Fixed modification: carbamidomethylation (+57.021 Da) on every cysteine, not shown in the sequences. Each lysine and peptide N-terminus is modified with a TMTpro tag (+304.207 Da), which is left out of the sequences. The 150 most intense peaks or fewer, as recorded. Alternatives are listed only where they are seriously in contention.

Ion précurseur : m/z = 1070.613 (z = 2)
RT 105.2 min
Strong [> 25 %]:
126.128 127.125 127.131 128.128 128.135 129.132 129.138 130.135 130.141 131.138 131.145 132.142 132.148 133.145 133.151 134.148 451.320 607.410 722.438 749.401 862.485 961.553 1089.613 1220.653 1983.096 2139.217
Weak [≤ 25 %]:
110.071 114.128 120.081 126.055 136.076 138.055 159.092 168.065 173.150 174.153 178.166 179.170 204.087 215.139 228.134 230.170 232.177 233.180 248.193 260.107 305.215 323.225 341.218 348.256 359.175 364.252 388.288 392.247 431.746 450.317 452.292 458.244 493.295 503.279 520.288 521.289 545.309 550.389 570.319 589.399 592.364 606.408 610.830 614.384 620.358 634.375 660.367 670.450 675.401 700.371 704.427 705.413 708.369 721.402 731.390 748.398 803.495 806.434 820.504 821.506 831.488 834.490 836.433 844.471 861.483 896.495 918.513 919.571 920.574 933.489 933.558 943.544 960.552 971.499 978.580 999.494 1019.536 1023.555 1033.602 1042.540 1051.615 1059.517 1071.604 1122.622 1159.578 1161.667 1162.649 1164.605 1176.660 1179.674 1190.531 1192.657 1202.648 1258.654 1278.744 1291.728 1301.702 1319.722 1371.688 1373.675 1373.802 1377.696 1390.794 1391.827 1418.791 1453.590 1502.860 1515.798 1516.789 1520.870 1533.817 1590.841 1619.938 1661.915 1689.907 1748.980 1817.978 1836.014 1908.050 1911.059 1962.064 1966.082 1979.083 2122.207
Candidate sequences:
#1 SEVELVQMVVDGVK (confident)
Mods: only the fixed ones; Elemental formula: C82[13C]14H164N18[15N]4O29S; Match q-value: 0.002; Observed mass: 2139.211 Da; Cleavage: one end was not made by the enzyme; Order taken from the database: none
Annotated peaks: 126.128 (reporter); 127.125 (reporter); 127.131 (reporter); 128.128 (reporter); 128.135 (reporter); 129.132 (reporter); 129.138 (reporter); 130.135 (reporter); 130.141 (reporter); 131.138 (reporter); 131.145 (reporter); 132.142 (reporter); 132.148 (reporter); 133.145 (reporter); 133.151 (reporter); 134.148 (reporter); 228.134 (internal-VQ); 260.107 (internal-QM); 305.215 (whole tag); 341.218 (internal-LVQ); 359.175 (internal-VQM); 364.252 (a1); 392.247 (b1); 451.320 (y1); 458.244 (internal-VQMV); 493.295 (a2); 503.279 (b2-H2O); 521.289 (b2); 550.389 (y2); 589.399 (y3-H2O); 592.364 (a3); 607.410 (y3); 620.358 (b3); 704.427 (y4-H2O); 705.413 (y4-NH3); 721.402 (a4); 722.438 (y4); 731.390 (b4-H2O); 749.401 (b4); 803.495 (y5-H2O); 821.506 (y5); 834.490 (a5); 844.471 (b5-H2O); 862.485 (b5); 920.574 (y6); 933.558 (a6); 943.544 (b6-H2O); 961.553 (b6); 1033.602 (y7-H2O); 1051.615 (y7); 1089.613 (b7); 1161.667 (y8-H2O); 1162.649 (y8-NH3); 1179.674 (y8); 1192.657 (a8); 1202.648 (b8-H2O); 1220.653 (b8); 1278.744 (y9); 1291.728 (a9); 1301.702 (b9-H2O); 1319.722 (b9); 1390.794 (a10); 1391.827 (y10); 1418.791 (b10); 1502.860 (y11-H2O); 1515.798 (b11-H2O); 1516.789 (b11-NH3); 1520.870 (y11); 1533.817 (b11); 1590.841 (b12); 1619.938 (y12); 1661.915 (a13); 1689.907 (b13); 1748.980 (y13)

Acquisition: The origin of the sample is Rattus norvegicus. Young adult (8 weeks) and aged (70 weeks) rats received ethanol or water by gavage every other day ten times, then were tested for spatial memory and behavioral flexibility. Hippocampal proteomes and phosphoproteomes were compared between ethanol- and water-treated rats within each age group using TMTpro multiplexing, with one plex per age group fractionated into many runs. The sample: material: hippocampus; time: young adult (8 weeks old at start); tmt mix: ethanol gavage and water gavage rats; fraction: 2. Proteins were proteolysed with trypsin. Instrument for these spectra: Q Exactive HF.